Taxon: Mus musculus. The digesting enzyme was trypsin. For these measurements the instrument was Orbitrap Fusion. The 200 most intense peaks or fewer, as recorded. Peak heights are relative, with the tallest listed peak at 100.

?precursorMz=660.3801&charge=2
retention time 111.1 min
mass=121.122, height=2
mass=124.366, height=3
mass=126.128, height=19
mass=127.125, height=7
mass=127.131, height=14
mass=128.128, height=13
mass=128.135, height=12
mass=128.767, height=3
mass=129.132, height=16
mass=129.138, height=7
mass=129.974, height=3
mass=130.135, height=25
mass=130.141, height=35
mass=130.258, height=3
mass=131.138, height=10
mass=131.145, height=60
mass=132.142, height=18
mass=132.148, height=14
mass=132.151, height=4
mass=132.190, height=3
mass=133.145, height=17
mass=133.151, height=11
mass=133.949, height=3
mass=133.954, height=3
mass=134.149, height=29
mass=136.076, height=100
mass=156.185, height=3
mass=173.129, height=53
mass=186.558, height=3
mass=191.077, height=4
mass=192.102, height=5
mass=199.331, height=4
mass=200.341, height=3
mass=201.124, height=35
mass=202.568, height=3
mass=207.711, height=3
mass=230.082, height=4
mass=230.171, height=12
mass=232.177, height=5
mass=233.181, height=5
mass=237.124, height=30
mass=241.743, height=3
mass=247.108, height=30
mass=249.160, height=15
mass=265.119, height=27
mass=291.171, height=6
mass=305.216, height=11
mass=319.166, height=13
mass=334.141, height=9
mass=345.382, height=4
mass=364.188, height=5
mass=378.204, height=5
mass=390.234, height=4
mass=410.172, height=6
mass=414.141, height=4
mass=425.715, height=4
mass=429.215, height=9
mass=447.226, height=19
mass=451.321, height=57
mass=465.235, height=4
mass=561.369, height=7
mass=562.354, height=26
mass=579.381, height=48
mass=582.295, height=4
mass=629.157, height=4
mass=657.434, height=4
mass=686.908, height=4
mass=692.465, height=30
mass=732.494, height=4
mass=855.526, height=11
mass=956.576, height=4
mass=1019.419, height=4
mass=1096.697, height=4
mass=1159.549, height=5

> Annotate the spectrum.
immonium Y = 136.076, reporter ion = 131.145, y1 = 451.321, a2 = 173.129, y2 = 579.381, reporter ion = 130.141, b2 = 201.124, y3 = 692.465, YT-28 internal = 237.124, YT-18 internal = 247.108, reporter ion = 134.149, YT internal = 265.119, y2-17 = 562.354, reporter ion = 130.135, reporter ion = 126.128, b4-18 = 447.226, reporter ion = 132.142, reporter ion = 133.145, reporter ion = 129.132, reporter ion = 132.148, reporter ion = 127.131, reporter ion = 128.128, reporter ion = 128.135, intact tag = 305.216, y4 = 855.526, reporter ion = 133.151, reporter ion = 131.138, reporter ion = 129.138, y2-18 = 561.369, reporter ion = 127.125, b3 = 364.188, LYT internal = 378.204, y5 = 956.576, reporter ion = 132.151, b4 = 465.235

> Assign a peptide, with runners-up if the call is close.
SLYTYIQK(tmtpro) - secure

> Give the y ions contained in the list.
y1, y2, y3, y4 and y5.

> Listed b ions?
b2, b3 and b4.

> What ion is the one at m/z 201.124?
m/z 201.124 = b2; the first 2 residues (SL), charge 1+.